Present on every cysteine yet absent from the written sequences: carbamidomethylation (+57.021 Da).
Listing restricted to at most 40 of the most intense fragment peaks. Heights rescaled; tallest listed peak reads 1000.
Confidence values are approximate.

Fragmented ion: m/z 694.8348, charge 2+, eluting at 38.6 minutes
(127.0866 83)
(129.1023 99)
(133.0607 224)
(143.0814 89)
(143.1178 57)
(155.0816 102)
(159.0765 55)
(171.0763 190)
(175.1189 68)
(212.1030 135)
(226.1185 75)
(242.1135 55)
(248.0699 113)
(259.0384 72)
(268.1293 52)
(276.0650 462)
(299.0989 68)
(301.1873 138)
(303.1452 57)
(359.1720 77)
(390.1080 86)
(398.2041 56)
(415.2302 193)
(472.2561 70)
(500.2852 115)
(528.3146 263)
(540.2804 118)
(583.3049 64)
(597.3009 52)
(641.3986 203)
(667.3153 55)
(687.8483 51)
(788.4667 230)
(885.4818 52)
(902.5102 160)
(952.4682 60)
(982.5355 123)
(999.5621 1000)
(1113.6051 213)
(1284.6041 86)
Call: DCNPNFIINGPK (confident)
PTMs: only the fixed ones | Calculated mass: 1387.6554 Da | Precursor error: -0.3 ppm | Backbone bonds with an ion: 8 of 11 | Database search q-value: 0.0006 | Species: Homo sapiens
Peak identities:
999.5621: y9+
276.0650: b2+
528.3146: y5+
788.4667: y7+
1113.6051: y10+
641.3986: y6+
415.2302: y4+
902.5102: y8+
301.1873: y3+
212.1030: NP internal
982.5355: y9-NH3+
500.2852: y9++
248.0699: a2+
155.0816: GP internal
129.1023: y1-H2O+
390.1080: b3+
127.0866: GP-CO internal
359.1720: PNF internal
472.2561: PNFI internal
398.2041: y4-NH3+
885.4818: y8-NH3+

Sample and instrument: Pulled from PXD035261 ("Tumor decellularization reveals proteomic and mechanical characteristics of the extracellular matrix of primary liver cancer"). The sample was taken from Homo sapiens. The proteins underwent trypsin digestion. Mass spectrometer Orbitrap Fusion Lumos, fragmentation HCD.